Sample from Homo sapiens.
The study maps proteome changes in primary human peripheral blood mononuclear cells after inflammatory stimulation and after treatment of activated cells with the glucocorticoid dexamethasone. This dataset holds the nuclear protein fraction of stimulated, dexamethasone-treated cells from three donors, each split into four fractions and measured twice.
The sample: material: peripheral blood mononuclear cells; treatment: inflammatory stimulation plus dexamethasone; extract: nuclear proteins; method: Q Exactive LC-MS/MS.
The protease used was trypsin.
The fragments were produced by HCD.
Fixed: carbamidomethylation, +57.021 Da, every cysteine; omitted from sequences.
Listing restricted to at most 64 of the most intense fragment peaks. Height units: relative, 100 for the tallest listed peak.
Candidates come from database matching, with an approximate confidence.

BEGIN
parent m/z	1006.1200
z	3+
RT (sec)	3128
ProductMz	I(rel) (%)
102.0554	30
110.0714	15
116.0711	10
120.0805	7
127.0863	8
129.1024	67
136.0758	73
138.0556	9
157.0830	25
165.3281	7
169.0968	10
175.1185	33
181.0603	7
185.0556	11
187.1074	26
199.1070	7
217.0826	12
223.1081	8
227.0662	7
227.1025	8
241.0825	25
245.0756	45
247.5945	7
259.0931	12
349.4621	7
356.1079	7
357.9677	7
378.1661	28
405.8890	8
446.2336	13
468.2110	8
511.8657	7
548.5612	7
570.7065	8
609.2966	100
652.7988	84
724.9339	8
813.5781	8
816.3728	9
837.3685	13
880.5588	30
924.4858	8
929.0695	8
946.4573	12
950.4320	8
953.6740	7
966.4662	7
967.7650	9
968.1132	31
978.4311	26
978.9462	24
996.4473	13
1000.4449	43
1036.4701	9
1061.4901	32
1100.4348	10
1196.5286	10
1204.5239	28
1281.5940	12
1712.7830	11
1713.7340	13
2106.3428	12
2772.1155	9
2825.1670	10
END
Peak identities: 175.12: y1, 446.23: y4, 609.30: y5, 652.80: y11^2, 978.43: y17^2, 378.17: b3, 946.46: b8, 1061.49: b9, 1281.59: b11, 1712.78: b15, 1204.52: b21^2, 950.43: y8-17, 1036.47: y9-18, 816.37: y14-17^2, 2825.17: b25-17, 187.11: a2, 1000.44: p-17^3, 136.08: Y immonium
Plausible peptides:
  DVYLSPRDDGYSTKDSYSSRDYPSSR 0.90
PTMs: none; Calculated monoisotopic mass: 3015.3482 Da; Error: -3.3 ppm; Explained intensity: 47%; Neutral mass: 3015.338 Da; Order taken from the database: D1-Y3, L4-D8, G10-Y11, S12-D15, S16-D21, P23-S25